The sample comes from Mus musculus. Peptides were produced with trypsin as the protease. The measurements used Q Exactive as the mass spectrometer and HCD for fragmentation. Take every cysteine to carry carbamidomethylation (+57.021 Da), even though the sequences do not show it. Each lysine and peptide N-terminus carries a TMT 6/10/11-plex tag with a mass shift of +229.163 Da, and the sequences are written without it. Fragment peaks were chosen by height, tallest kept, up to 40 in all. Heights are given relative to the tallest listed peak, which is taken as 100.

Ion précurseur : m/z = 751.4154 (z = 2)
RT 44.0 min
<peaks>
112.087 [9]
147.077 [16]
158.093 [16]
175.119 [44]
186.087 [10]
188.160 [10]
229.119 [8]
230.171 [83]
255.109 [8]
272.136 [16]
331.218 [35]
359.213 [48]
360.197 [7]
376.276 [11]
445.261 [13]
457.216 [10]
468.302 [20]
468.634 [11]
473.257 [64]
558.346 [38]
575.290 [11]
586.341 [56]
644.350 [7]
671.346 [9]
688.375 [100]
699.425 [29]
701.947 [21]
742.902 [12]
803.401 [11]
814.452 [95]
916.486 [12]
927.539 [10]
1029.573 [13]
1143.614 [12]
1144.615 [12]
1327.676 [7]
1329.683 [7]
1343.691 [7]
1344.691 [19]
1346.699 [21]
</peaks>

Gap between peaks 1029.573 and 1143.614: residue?
The difference is 114.041, which corresponds to asparagine (N), residue mass 114.043.

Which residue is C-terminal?
Arginine, written R.

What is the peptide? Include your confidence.
ENIIDLTNANR (confidence 99%)

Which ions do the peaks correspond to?
immonium R-NH3 112.087; y1-NH3 158.093; y1 175.119; internal NA 186.087; internal ID 229.119; whole tag 230.171; y2-NH3 272.136; a1 331.218; b1 359.213; y3 360.197; a2 445.261; y4-NH3 457.216; b2 473.257; a3 558.346; y5 575.290; b3 586.341; y6-NH3 671.346; y6 688.375; b4 699.425; precursor-NH3 2+ 742.902; y7 803.401; b5 814.452; y8 916.486; b6 927.539; y9 1029.573; y10 1143.614; y10 M+1 1144.615

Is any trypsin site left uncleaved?
Missed cleavages: none.